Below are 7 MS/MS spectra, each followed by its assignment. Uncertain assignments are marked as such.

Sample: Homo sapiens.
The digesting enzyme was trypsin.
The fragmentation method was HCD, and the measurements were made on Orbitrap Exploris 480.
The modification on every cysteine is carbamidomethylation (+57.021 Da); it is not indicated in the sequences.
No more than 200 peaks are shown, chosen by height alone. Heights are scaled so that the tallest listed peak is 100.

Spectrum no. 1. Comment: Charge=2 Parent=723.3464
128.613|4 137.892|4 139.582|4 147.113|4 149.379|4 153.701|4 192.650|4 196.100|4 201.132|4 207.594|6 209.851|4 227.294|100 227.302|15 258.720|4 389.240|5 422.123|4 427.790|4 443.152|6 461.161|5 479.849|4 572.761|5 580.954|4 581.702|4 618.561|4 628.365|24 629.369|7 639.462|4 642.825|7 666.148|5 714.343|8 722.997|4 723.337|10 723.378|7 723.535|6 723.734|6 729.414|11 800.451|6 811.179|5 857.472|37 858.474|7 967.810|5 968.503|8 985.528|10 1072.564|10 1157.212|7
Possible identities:
1. SDGNSQGATPAAIEK (99%)
Error: -0.8 ppm; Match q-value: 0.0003
Matched peaks: 857.472 y9, 628.365 y6, 729.414 y7, 1072.564 y11, 985.528 y10, 968.503 y10-NH3, 714.343 parent-H2O 2+, 858.474 y9 13C, 629.369 y6 13C, 443.152 b5-H2O, 800.451 y8, 461.161 b5, 389.240 y3, 147.113 y1

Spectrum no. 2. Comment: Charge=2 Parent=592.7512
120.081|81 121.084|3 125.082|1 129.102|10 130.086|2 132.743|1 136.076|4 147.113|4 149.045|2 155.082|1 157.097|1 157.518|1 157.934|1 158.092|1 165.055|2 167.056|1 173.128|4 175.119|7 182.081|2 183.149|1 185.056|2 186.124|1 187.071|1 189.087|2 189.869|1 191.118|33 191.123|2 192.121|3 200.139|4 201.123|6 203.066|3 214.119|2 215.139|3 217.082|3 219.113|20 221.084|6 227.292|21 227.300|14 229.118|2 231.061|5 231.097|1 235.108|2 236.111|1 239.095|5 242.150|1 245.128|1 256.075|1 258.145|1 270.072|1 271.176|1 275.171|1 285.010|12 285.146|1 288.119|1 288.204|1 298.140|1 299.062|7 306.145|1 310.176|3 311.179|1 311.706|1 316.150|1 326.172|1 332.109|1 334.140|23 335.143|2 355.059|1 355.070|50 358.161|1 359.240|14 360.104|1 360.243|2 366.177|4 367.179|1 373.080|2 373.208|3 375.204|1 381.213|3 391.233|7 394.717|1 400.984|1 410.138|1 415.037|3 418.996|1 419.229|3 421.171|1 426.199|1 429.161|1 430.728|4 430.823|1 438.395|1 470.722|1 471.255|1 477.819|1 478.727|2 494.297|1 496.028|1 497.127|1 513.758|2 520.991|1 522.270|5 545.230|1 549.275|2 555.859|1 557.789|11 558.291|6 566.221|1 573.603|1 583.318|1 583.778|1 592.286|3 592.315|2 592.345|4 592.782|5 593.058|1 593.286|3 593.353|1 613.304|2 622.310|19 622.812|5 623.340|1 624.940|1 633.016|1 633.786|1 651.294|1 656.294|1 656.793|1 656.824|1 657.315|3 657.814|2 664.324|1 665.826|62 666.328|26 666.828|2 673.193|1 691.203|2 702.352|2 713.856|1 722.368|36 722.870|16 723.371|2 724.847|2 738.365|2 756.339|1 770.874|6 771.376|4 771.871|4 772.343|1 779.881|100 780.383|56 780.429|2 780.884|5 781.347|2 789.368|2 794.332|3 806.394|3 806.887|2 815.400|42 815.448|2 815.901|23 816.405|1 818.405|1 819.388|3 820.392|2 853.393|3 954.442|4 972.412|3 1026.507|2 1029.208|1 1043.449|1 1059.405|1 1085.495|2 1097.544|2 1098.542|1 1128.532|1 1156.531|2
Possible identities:
1. DDTDDEIAKY (90%)
Error: -0.2 ppm; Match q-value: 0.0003
Matched peaks: 231.061 b2, 954.442 y8, 136.076 immonium Y, 310.176 y2, 203.066 a2, 381.213 y3, 853.393 y7, 182.081 y1, 738.365 y6, 691.203 b6, 623.340 y5, 332.109 b3, 494.297 y4, 673.193 b6-H2O, 311.179 y2 13C

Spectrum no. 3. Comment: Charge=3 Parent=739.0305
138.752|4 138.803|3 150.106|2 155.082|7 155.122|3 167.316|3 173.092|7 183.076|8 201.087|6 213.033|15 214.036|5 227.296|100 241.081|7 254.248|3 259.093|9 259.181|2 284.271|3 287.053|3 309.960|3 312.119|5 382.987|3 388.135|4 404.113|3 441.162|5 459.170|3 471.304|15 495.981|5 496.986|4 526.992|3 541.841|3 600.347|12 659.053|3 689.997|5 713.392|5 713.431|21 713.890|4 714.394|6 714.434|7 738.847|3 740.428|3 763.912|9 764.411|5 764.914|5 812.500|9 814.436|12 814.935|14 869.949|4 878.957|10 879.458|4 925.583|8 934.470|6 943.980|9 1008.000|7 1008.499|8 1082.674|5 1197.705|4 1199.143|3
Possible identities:
1. EAEEETTNDN(deam)GVLVLEPARK (75%)
2. EAEEETTN(deam)DNGVLVLEPARK (15%)
Matched peaks under the best match: 713.431 y6, 471.304 y4, 814.935 y15 2+ 13C, 814.436 y15 2+, 600.347 y5, 878.957 y16 2+, 812.500 y7, 763.912 y14 2+, 925.583 y8, 1008.499 y18 2+ 13C, 183.076 b2-H2O, 1008.000 y18 2+, 173.092 a2, 714.434 y6 13C, 934.470 y17-H2O 2+, 714.394 y13 2+ 13C2, 201.087 b2, 441.162 b4-H2O, 764.411 y14 2+ 13C, 764.914 y14 2+ 13C2, 312.119 b3-H2O, 713.392 y13 2+, 388.135 EEE internal, 879.458 y16 2+ 13C, 713.890 y13 2+ 13C, 869.949 y16-H2O 2+, 459.170 b4

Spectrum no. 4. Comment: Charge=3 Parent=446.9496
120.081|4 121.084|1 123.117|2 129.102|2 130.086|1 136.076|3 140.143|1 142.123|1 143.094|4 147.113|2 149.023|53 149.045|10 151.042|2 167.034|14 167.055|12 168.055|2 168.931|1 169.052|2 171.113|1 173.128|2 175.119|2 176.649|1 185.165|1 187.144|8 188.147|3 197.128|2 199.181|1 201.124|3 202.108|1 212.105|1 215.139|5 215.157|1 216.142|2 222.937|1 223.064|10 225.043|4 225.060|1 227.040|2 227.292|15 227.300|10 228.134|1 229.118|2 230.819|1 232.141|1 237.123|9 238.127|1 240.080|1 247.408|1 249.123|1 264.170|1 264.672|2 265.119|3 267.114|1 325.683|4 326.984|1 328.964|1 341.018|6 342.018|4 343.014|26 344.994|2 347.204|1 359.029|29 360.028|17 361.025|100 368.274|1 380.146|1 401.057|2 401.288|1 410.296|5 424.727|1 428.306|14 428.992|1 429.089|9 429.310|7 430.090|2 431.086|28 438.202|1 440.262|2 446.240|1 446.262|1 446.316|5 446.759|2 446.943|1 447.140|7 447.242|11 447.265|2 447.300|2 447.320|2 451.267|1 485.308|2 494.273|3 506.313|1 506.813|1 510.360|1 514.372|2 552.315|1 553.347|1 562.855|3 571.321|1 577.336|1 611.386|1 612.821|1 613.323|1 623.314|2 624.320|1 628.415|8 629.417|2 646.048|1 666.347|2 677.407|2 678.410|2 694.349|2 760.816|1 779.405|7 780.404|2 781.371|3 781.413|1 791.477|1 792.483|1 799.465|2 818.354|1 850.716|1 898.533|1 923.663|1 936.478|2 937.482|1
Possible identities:
1. LTLIVEGKPQIK (75%)
2. none of these (25%)
Matched peaks: 187.144 a2, 215.139 b2, 562.855 y10 2+, 147.113 y1, 129.102 y1-H2O, 799.465 y7, 485.308 y4, 197.128 b2-H2O, 216.142 b2 13C, 130.086 y1-NH3, 898.533 y8, 506.813 y9 2+ 13C, 506.313 y9 2+

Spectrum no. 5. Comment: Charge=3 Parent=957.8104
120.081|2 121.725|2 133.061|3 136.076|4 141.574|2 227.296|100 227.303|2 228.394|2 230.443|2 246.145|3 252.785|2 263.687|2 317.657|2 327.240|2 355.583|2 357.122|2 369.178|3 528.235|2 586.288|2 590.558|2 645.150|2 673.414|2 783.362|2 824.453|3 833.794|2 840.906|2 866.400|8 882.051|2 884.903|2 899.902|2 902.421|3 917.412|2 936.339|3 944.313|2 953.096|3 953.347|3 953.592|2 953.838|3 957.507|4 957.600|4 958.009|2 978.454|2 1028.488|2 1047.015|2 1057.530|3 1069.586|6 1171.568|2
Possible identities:
1. DLRNVSTGDVNVEM(ox)NAAPGVDLTQLLN (90%)
Error: +0.5 ppm; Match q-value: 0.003
Matched peaks: 866.400 b16 2+, 1069.586 y10, 133.061 y1, 1057.530 b10, 246.145 y2, 1171.568 b11, 1028.488 b20 2+, 586.288 b11 2+

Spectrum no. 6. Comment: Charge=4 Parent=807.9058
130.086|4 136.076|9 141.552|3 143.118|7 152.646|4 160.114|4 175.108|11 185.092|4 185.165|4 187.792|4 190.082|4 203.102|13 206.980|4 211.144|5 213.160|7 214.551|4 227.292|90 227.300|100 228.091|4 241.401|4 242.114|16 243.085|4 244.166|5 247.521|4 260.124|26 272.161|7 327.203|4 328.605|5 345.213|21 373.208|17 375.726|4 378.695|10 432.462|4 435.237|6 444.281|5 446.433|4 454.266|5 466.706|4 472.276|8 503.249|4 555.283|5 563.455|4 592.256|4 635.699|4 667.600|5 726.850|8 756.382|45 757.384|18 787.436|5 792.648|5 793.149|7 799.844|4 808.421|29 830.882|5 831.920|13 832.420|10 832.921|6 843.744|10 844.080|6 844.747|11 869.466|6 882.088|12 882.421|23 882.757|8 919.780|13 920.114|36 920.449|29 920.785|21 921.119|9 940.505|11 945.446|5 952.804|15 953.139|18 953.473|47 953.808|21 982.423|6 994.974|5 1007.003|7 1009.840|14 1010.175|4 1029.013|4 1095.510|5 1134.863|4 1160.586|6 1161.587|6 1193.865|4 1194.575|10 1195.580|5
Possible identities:
1. TTGIVLDSGDGVTHNVPIYEGYALP(ox)HAIM(ox)R (30%)
2. none of these (70%)
Matched peaks: 953.473 y26 3+ 13C2, 756.382 y6, 920.114 y25 3+ 13C, 920.449 y25 3+ 13C2, 260.124 b3, 882.421 y24 3+ 13C, 920.785 y25 3+ 13C3, 345.213 a4, 953.808 y26 3+ 13C3, 757.384 y28 4+, 953.139 y26 3+ 13C, 373.208 b4, 242.114 b3-H2O, 952.804 y26 3+, 203.102 b2, 831.920 y14 2+, 919.780 y25 3+, 882.088 y24 3+, 175.108 a2, 940.505 y8, 832.420 y14 2+ 13C, 843.744 y23 3+, 378.695 y6 2+, 136.076 immonium Y, 726.850 y12 2+, 472.276 b5, 882.757 y24 3+ 13C2, 272.161 TGI internal, 1007.003 y17 2+, 844.080 y23 3+ 13C, 1160.586 y10, 435.237 y3, 869.466 y7, 832.921 y14 2+ 13C2, 1161.587 y10 13C, 444.281 a5, 454.266 b5-H2O, 185.092 b2-H2O, 503.249 PIYE internal

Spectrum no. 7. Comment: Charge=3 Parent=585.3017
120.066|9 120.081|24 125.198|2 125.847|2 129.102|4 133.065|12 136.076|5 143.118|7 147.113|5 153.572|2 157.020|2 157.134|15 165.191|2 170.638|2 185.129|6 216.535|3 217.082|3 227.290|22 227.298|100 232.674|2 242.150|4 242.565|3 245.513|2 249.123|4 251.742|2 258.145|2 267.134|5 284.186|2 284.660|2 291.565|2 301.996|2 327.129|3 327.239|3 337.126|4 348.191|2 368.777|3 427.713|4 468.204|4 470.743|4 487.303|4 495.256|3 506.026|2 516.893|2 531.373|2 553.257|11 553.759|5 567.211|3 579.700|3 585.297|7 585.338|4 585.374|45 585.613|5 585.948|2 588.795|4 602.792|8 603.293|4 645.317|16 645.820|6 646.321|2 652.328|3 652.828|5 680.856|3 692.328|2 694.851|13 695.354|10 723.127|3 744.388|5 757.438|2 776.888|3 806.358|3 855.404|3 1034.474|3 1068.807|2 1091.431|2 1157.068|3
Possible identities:
1. ALGISPFHEHAEVVFT (90%)
Error: -0.1 ppm; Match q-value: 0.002
Matched peaks: 120.081 immonium F, 645.317 b12 2+, 157.134 a2, 694.851 b13 2+, 695.354 b13 2+ 13C, 120.066 y1, 185.129 b2, 645.820 b12 2+ 13C, 744.388 b14 2+, 267.134 y2, 242.150 b3, 249.123 y2-H2O, 258.145 GIS internal, 646.321 b12 2+ 13C2, 348.191 y3-H2O